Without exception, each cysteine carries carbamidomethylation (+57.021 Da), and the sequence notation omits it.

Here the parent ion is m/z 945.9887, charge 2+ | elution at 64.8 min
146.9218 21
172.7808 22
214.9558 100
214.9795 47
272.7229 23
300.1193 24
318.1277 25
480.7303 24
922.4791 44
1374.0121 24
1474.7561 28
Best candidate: DTTVPGIWVPDTPLSHR
Reliability: tentative, 60%
Ions assigned: {"300.1193": "b3-H2O", "318.1277": "b3", "922.4791": "y8", "1474.7561": "y13"}

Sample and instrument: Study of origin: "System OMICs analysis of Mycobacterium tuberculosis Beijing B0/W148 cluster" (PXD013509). The sample was obtained from Mycobacterium tuberculosis. Sample conditions: material: cells; medium: Middlebrook 7H9 with OADC; extract: whole-cell lysate, in-gel trypsin digest. Proteins were cut into peptides with trypsin. Source instrument: Q Exactive.